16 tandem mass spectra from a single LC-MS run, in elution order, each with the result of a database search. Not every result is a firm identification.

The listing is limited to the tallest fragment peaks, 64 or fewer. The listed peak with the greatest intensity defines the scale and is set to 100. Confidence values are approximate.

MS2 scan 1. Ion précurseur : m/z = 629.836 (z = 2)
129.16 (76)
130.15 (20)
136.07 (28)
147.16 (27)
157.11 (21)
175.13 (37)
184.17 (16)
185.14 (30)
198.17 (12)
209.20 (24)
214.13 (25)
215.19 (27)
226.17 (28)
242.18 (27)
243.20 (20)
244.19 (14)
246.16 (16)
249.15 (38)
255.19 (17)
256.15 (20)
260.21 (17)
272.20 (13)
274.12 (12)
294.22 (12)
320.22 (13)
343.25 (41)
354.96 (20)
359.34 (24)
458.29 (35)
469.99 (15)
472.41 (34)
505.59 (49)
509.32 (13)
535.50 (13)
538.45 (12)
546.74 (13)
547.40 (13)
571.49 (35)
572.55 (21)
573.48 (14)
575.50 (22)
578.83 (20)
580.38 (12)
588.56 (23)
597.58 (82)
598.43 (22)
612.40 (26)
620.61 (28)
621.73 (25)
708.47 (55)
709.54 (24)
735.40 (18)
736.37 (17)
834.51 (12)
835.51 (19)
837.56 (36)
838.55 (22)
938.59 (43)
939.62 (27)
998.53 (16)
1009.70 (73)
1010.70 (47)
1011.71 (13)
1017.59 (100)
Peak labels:
y1 175.13
y2 246.16
y3 359.34
y4 472.41
y5 571.49
y6 708.47
y6++ 354.96
y7 837.56
y8 938.59
y8++ 469.99
y9 1009.70
y9++ 505.59
y10++ 578.83
b2 249.15
b3 320.22
y1-H2O 157.11
precursor-H2O++ 620.61
y6 iso1 709.54
y7 iso1 838.55
y8 iso1 939.62
y9 iso1 1010.70
Peptide candidates:
* TM(+15.99)ATEHVILAR picked at isotope +1 | 99%

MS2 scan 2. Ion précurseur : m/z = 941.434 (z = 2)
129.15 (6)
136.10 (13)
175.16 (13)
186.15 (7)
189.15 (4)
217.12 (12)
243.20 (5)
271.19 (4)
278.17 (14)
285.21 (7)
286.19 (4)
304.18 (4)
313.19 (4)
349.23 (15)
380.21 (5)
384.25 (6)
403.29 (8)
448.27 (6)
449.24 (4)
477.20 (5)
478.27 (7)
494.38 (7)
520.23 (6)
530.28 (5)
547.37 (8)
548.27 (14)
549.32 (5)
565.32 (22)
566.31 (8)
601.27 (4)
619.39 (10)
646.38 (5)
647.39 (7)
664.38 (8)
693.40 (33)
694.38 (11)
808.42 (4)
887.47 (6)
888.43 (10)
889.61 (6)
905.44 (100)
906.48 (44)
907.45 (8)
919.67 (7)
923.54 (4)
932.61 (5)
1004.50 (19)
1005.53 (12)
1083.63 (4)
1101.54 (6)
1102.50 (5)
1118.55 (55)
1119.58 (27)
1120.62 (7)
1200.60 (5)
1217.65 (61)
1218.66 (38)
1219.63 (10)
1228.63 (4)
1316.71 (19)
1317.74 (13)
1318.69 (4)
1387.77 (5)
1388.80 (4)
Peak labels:
y1 175.16
y2 304.18
y4 478.27
y6 693.40
y7 808.42
y8 905.44
y9 1004.50
y10 1118.55
y11 1217.65
y12 1316.71
y13 1387.77
b2 217.12
b3 380.21
b5 565.32
b6 664.38
y8-H2O 887.47
y10-NH3 1101.54
y11-NH3 1200.60
b4-NH3 477.20
b5-H2O 547.37
b5-NH3 548.27
b6-H2O 646.38
b6-NH3 647.39
a2 189.15
y8-NH3 or y16-H2O++ 888.43
immonium Y 136.10
b5-NH3 iso1 549.32
b5 iso1 566.31
y6 iso1 694.38
y8 iso1 906.48
y9 iso1 1005.53
y10-NH3 iso1 1102.50
y10 iso1 1119.58
y11 iso1 1218.66
y12 iso1 1317.74
y13 iso1 1388.80
Peptide candidates:
* SEYNAVVNVPDTNSSER picked at isotope +1 | 99%

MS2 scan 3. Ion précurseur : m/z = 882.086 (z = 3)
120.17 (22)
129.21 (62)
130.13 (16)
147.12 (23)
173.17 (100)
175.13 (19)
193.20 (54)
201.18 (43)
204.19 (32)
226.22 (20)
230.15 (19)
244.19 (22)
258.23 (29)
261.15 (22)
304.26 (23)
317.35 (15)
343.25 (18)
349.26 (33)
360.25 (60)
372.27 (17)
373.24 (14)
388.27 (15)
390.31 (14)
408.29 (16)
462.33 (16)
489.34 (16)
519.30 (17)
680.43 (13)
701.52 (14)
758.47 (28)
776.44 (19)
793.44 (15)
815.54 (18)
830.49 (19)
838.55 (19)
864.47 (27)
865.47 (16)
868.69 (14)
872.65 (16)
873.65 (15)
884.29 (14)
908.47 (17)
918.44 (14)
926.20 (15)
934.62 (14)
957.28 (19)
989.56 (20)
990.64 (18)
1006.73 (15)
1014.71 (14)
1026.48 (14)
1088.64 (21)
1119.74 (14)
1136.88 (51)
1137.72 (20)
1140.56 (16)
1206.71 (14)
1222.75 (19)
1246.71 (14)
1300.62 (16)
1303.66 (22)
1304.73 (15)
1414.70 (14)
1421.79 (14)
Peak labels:
y1 147.12
y2 261.15
y3 408.29
y6 793.44
y7 908.47
y10 1246.71
y11 1303.66
y16++ 957.28
y17++ 1014.71
y19++ 1136.88
b2 201.18
b3 258.23
b4 372.27
b16++ 868.69
b17++ 926.20
y1-H2O 129.21
y2-NH3 244.19
y3-H2O 390.31
y4-NH3 519.30
a2 173.17
a3 230.15
y13-H2O++ or y6-NH3 776.44
immonium F 120.17
y11 iso1 1304.73
Peptide candidates:
* TVGNPFDKNTEHGPQIDQEQFNK picked at isotope +1 | 95%

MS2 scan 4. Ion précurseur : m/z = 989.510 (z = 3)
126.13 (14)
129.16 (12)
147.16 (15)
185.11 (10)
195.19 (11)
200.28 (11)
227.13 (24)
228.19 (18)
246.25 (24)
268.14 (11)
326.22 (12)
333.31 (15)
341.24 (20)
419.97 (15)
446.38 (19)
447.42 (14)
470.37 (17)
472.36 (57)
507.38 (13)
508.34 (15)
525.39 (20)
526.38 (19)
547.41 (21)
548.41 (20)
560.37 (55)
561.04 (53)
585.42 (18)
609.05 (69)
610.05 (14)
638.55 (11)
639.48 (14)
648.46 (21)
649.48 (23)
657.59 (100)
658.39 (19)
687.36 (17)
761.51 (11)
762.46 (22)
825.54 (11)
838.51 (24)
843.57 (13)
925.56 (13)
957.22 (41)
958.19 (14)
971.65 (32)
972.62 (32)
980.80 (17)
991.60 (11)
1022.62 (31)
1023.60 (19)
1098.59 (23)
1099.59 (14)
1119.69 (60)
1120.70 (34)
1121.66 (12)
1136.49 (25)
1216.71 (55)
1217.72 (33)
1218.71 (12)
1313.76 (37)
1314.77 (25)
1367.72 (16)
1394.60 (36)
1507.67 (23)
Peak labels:
y4 470.37
y8 838.51
y8++ 419.97
y9 925.56
y10 1022.62
y11 1119.69
y11++ 560.37
y12 1216.71
y12++ 609.05
y13 1313.76
y13++ 657.59
b5 585.42
b10 1098.59
b13 1367.72
b19++ 972.62
b3-H2O 341.24
y10 iso1 1023.60
b10 iso1 1099.59
y11 iso1 1120.70
y12 iso1 1217.72
y13 iso1 1314.77
Peptide candidates:
* KETPEPTVSEPATPTSPPPPSPAAEPVVR picked at isotope +1 | 90%

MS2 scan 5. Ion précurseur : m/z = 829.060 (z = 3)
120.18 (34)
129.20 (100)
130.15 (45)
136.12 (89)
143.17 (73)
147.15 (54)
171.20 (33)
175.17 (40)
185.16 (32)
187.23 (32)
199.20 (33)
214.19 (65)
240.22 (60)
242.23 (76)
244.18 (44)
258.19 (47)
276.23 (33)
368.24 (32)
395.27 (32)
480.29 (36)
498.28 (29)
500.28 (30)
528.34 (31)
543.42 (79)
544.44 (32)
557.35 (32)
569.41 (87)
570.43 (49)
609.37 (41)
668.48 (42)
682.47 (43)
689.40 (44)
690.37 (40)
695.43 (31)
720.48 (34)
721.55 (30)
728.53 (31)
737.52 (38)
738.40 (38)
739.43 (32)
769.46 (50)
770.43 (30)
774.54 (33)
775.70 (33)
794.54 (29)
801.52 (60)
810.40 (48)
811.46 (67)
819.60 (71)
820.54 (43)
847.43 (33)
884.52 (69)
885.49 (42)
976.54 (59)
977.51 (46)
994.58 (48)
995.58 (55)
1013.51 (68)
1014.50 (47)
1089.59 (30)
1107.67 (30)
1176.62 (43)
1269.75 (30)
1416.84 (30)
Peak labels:
y1 147.15
y2 276.23
y5 569.41
y6 668.48
y7 769.46
y8 884.52
y9 1013.51
y10 1176.62
y12++ 689.40
y14++ 810.40
b2 258.19
b8 994.58
b9 1107.67
y1-H2O 129.20
b3-H2O 368.24
b7-H2O 847.43
b8-H2O 976.54
b9-H2O 1089.59
immonium Y 136.12
y7 iso1 770.43
y8 iso1 885.49
b8-H2O iso1 977.51
y9 iso1 1014.50
Peptide candidates:
* EQQTLHQEISNYEDTVGHVEK picked at isotope +1 | 99%

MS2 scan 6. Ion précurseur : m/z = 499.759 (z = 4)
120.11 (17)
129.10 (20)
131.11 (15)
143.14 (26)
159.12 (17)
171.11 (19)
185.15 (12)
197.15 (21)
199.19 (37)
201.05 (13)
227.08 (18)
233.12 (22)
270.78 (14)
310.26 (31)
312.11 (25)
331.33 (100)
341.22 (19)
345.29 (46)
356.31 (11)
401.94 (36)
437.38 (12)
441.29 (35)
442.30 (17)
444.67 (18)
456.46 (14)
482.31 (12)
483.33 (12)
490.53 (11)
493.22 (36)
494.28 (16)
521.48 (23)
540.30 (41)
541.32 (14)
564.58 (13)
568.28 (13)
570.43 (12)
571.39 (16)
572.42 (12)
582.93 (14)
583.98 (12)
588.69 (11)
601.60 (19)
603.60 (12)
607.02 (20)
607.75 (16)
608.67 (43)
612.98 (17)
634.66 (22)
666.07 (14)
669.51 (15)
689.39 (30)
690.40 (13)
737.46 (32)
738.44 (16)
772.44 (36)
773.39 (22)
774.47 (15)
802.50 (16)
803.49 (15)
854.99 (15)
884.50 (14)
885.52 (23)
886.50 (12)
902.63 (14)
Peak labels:
y2 312.11
y3 441.29
y4 540.30
y4++ 270.78
y10++ 612.98
y11++ 669.51
y14++ 854.99
b2 159.12
a2 131.11
y4 iso1 541.32
Peptide candidates:
* ASQEEILKAEENIVEHR picked at isotope +1 | 65%
* something unlisted | 35%

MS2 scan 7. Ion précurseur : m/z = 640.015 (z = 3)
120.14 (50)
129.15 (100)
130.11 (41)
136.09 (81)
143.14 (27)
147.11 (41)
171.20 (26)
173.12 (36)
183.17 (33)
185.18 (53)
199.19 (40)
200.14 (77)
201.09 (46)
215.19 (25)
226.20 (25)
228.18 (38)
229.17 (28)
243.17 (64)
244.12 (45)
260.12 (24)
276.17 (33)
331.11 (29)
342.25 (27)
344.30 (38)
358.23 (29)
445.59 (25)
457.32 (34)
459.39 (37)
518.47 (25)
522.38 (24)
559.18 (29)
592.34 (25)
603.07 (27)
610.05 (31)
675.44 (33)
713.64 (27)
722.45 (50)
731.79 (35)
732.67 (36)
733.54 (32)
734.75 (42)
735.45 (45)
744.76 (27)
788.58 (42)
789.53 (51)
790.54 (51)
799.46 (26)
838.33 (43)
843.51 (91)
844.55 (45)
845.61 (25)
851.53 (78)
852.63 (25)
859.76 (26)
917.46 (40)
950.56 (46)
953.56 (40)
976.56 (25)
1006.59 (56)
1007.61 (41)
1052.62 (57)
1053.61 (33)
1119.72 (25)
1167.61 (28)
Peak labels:
y1 147.11
y2 260.12
y7 843.51
y8 1006.59
y9 1119.72
y10++ 610.05
y12++ 731.79
y13++ 788.58
y14++ 838.33
y14+++ 559.18
b3 243.17
b4 342.25
y1-H2O 129.15
b3-NH3 226.20
a3 215.19
immonium Y 136.09
y7 iso1 844.55
y8 iso1 1007.61
Peptide candidates:
* GGQVIDEVLYPKEQTLK picked at isotope +1 | 99%

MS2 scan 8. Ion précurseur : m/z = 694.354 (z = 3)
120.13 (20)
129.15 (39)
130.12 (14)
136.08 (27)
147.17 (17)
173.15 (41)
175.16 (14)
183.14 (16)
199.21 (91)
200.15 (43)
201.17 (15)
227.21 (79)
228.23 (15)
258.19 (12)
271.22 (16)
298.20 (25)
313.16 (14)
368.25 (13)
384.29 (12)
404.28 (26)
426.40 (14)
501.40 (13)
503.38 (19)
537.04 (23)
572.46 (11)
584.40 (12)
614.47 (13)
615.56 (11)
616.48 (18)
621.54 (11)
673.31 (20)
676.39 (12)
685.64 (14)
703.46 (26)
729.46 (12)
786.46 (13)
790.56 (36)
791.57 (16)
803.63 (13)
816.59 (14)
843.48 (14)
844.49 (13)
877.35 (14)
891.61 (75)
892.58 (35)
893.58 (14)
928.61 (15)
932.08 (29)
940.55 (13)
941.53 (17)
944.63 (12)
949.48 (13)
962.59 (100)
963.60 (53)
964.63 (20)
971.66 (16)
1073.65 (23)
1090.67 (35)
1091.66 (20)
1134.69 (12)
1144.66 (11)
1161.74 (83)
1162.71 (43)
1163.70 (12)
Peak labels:
y1 175.16
y4 501.40
y5 614.47
y6 729.46
y7 843.48
y8 971.66
y9 1134.69
y15++ 940.55
b11++ 676.39
b13++ 790.56
y2-NH3 271.22
y3-H2O 384.29
b2-H2O 183.14
b16-H2O++ 944.63
a2 173.15
immonium Y 136.08
Peptide candidates:
* SLQEQC(+57.02)LSYKNDLVNLR picked at isotope +1 | 99%

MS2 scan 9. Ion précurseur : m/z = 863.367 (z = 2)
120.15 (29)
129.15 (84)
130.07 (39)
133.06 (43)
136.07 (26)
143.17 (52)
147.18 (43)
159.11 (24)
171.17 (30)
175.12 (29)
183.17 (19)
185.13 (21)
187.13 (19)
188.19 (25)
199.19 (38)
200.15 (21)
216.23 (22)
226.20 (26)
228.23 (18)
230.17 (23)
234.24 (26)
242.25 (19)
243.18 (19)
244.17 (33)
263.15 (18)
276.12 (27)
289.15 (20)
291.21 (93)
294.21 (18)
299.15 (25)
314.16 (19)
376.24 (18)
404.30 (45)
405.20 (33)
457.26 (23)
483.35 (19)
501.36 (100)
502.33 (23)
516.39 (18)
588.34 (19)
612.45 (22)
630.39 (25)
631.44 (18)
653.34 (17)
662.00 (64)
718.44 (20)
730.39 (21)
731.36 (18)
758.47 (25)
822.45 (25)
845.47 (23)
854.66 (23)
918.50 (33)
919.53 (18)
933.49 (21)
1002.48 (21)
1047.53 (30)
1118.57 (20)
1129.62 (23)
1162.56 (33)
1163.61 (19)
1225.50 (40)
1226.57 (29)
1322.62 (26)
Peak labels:
y1 147.18
y2 234.24
y3 291.21
y4 404.30
y5 501.36
y6 630.39
y7 758.47
y8 918.50
y9 1047.53
y10 1162.56
y11 1322.62
b9 1225.50
y1-H2O 129.15
y2-H2O 216.23
y5-H2O 483.35
y6-H2O 612.45
a2 263.15
a3 376.24
y11++ or b10++ 662.00
y12++ or b11++ 718.44
precursor-H2O++ 854.66
immonium F 120.15
y5 iso1 502.33
y8 iso1 919.53
y10 iso1 1163.61
b9 iso1 1226.57
Peptide candidates:
* C(+39.99)FIC(+57.02)DEC(+57.02)KEPIGSK | 75%
* something unlisted | 25%

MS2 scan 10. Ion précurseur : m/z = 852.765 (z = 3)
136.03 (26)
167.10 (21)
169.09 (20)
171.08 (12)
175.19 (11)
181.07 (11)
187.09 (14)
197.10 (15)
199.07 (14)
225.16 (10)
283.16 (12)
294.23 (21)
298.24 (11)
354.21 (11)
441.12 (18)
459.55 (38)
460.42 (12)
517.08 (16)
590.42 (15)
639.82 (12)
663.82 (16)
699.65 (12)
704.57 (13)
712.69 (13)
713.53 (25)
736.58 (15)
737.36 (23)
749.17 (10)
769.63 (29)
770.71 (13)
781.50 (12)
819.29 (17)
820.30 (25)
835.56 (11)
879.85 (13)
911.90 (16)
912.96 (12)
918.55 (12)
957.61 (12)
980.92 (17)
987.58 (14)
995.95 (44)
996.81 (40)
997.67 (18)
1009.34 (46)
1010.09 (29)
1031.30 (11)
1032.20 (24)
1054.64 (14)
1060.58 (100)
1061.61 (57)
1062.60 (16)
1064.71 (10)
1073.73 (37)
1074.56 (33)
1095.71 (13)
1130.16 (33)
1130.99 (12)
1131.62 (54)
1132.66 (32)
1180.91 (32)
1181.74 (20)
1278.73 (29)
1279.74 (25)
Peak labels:
y1 175.19
y6 736.58
y7 835.56
y10 1060.58
y11 1131.62
y13++ 737.36
y16++ 879.85
y18++ 980.92
y19++ 1009.34
y20++ 1073.73
y21++ 1130.16
y22++ 1180.91
b2 197.10
b3 298.24
b13++ 713.53
b14++ 749.17
y20-H2O++ 1064.71
b13-H2O++ 704.57
a2 169.09
b12++ or y12++ 639.82
y12 or b12 1278.73
immonium Y 136.03
y10 iso1 1061.61
y11 iso1 1132.66
Peptide candidates:
* VPTLEGSDVSVH(+57.02)FAPGAVYVNNAR | 65%
* something unlisted | 35%

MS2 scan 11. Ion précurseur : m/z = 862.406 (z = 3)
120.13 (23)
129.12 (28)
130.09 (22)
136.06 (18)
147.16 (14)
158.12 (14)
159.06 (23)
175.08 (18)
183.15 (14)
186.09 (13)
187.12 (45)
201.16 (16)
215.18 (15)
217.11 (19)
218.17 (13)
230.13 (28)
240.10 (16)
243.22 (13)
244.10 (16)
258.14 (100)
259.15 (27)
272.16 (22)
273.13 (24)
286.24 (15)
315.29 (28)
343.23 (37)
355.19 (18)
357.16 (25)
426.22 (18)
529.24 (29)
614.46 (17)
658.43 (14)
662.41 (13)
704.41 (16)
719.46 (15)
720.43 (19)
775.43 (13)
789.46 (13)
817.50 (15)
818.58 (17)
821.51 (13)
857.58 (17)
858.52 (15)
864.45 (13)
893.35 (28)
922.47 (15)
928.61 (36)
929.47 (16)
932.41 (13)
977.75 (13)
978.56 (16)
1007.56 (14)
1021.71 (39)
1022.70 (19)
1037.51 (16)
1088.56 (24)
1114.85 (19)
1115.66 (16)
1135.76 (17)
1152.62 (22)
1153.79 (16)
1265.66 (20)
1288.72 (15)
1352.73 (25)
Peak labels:
y1 147.16
y7 719.46
y9 1007.56
y11 1265.66
y15++ 857.58
y16++ 893.35
y17++ 928.61
y19++ 1021.71
y20++ 1114.85
b2 258.14
b3 357.16
b14++ 789.46
y1-H2O 129.12
y2-NH3 201.16
y6-H2O 614.46
b2-H2O 240.10
a2 230.13
y3-NH3 or b4++ 272.16
immonium F 120.13
immonium W 159.06
Peptide candidates:
* AWVWSVAADFADEEC(+57.02)KSETLAAK picked at isotope +1 | 99%

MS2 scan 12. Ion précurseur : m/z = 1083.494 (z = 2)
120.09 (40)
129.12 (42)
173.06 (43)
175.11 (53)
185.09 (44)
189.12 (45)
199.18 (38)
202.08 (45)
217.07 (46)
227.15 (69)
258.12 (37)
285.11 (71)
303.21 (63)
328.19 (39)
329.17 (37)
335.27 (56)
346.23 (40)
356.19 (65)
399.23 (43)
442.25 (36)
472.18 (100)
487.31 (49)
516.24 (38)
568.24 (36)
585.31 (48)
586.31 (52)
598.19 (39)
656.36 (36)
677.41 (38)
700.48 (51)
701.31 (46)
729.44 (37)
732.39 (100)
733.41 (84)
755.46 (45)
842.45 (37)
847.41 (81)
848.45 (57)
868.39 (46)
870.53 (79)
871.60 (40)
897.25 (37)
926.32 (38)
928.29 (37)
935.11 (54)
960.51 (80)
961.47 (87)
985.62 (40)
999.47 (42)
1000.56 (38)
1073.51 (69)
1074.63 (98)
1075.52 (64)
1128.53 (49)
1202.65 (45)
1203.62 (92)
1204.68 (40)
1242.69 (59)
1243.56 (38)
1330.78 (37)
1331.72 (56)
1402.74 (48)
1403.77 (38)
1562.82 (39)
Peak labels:
y1 175.11
y2 335.27
y3 472.18
y4 585.31
y5 732.39
y6 847.41
y7 960.51
y8 1073.51
y9 1202.65
y10 1330.78
b2 202.08
b3 303.21
b2-NH3 185.09
b3-H2O 285.11
b4-H2O 356.19
b6-H2O 586.31
immonium F 120.09
y6 iso1 848.45
Peptide candidates:
* SNTAETC(+57.02)AQELLDFLHC(+57.02)R picked at isotope +1 | 98%

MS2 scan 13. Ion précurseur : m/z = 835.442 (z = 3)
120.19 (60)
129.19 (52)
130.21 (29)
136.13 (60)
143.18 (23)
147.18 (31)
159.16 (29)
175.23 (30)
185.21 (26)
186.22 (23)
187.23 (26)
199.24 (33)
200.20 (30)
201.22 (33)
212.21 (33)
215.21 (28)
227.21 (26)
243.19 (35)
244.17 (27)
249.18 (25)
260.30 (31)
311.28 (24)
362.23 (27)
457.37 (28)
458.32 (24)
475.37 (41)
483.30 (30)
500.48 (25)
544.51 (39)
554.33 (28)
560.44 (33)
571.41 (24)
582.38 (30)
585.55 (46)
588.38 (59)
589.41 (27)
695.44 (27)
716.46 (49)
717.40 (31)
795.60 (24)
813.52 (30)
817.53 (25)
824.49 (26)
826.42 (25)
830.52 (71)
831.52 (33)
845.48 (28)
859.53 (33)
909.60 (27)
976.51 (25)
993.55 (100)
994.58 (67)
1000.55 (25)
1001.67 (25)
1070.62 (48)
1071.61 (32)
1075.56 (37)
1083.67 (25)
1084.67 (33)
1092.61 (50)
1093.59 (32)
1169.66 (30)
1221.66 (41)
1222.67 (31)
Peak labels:
y1 147.18
y2 260.30
y3++ 187.23
y5 544.51
y7 716.46
y8 830.52
y9 993.55
y10 1092.61
y11 1221.66
b2 227.21
b4 475.37
b5 588.38
b8 859.53
b10 1070.62
b11 1169.66
b11++ 585.55
y1-H2O 129.19
y8-NH3 813.52
y9-NH3 976.51
b4-H2O 457.37
a2 199.24
immonium Y 136.13
b5 iso1 589.41
y8 iso1 831.52
y9 iso1 994.58
b10 iso1 1071.61
y10 iso1 1093.59
y11 iso1 1222.67
Peptide candidates:
* IITM(+15.99)LPSSPNVLEVYNGDNGILK picked at isotope +1 | 99%

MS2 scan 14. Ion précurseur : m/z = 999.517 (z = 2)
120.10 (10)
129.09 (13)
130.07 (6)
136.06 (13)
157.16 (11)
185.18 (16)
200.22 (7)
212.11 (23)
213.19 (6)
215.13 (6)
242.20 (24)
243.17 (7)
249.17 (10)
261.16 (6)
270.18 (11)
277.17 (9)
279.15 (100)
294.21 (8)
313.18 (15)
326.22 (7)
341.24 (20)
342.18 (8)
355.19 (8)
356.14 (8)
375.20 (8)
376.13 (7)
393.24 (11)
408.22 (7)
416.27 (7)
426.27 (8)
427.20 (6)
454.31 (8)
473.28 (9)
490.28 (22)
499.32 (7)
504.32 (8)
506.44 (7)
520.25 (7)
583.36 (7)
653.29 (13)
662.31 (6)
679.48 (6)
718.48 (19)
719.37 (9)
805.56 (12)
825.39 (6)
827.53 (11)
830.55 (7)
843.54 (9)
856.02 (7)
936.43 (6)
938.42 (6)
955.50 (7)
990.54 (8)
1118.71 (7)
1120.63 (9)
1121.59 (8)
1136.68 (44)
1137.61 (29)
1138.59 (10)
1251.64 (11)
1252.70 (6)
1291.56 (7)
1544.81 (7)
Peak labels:
y2 294.21
y3 393.24
y4 506.44
y6 718.48
y7 805.56
y9++ 520.25
y10 1136.68
y11 1251.64
b2 185.18
b3 242.20
b4 341.24
b5 454.31
y1-H2O 129.09
y2-NH3 277.17
y3-H2O 375.20
y10-H2O 1118.71
b8-H2O 843.54
a2 157.16
a4 313.18
a5 426.27
immonium F 120.10
immonium Y 136.06
y6 iso1 719.37
y10 iso1 1137.61
y11 iso1 1252.70
Peptide candidates:
* AIGVLYEDPSFSPDLVFK picked at isotope +1 | 99%

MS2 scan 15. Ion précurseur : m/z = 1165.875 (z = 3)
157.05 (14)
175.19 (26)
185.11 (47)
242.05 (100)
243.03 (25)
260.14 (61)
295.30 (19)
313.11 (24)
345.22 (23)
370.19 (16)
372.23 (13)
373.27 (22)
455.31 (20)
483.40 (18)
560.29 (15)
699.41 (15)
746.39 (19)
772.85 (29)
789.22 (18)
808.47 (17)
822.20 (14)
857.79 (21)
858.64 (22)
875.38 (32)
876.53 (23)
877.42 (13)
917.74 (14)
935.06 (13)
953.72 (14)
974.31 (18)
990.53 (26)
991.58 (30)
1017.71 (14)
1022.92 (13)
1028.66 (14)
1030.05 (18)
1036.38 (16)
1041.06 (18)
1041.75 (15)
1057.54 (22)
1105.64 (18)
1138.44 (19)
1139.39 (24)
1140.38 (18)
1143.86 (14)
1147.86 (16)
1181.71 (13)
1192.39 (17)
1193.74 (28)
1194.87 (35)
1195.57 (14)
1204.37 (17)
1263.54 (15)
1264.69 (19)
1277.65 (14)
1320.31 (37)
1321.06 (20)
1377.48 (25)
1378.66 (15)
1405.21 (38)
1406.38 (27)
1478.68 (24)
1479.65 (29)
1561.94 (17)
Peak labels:
y1 175.19
y4 560.29
y5 746.39
y6 875.38
y7 990.53
y8 1105.64
y10 1263.54
y11 1378.66
y12 1479.65
y14++ 858.64
y18++ 1057.54
y19++ 1139.39
y22++ 1320.31
y24++ 1405.21
b3 260.14
b4 373.27
b23++ 1194.87
b2-H2O 185.11
b3-H2O 242.05
a4 345.22
y6 iso1 876.53
Peptide candidates:
* DSGLPSQGLSFQYGDILHVTN(+0.98)ASDDEWWQAR picked at isotope +2 | 65%
* DSGLPSQGLSFQ(+0.98)YGDILHVTNASDDEWWQAR picked at isotope +2 | 15%
* DSGLPSQGLSFQYGDILHVTNASDDEWWQAR picked at isotope +3 | 5%
A deamidated peptide is hard to tell from a heavier isotope of the unmodified one.

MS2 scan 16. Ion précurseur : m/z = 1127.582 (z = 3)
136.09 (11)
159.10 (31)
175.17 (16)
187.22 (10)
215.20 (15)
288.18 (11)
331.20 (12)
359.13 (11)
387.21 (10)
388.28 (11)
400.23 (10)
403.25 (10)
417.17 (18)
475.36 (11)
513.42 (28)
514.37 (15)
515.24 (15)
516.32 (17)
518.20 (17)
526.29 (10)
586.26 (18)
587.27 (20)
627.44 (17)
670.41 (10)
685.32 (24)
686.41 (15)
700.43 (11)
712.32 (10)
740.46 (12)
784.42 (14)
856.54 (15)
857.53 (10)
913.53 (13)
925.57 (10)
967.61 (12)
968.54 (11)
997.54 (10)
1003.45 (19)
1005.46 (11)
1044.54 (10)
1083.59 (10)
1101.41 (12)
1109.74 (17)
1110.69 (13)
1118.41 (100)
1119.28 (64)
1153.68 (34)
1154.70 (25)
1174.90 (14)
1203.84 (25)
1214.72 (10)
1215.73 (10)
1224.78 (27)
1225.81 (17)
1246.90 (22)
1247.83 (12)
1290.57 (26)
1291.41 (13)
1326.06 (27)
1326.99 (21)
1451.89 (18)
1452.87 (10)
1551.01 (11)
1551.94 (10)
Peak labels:
y1 175.17
y4 513.42
y5 627.44
y6 740.46
y8 967.61
y10 1153.68
y11 1224.78
y13 1451.89
y14 1551.01
y18++ 1005.46
y20++ 1118.41
y21++ 1174.90
y23++ 1246.90
y24++ 1290.57
y25++ 1326.06
b2 215.20
b4 516.32
b6-H2O 712.32
a2 187.22
immonium W 159.10
y10 iso1 1154.70
y11 iso1 1225.81
y13 iso1 1452.87
y14 iso1 1551.94
Peptide candidates:
* ITWDDVASSGLPEC(+57.02)QAVVNLAGENILNPLKR picked at isotope +1 | 50%
* ITWDDVASSGLPEC(+57.02)QAVVN(+0.98)LAGENILNPLKR | 20%
* ITWDDVASSGLPEC(+57.02)QAVVNLAGEN(+0.98)ILNPLKR | 20%
* ITWDDVASSGLPEC(+57.02)Q(+0.98)AVVNLAGENILNPLKR | 5%
A deamidated peptide is hard to tell from a heavier isotope of the unmodified one.

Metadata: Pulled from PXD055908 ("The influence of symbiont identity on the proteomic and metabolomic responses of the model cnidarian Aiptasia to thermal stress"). Taxon: Exaiptasia diaphana. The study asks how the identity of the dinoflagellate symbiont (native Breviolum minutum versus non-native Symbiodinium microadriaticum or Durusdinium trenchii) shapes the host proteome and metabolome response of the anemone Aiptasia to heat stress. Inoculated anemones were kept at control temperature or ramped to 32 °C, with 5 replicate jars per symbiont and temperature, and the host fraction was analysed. Conditions of this sample: material: host tissue fraction (symbionts removed). The digesting enzyme was trypsin. Note that the data were acquired on Orbitrap Fusion Lumos with HCD fragmentation. Fragment masses are of low resolution, good to about 0.5 m/z.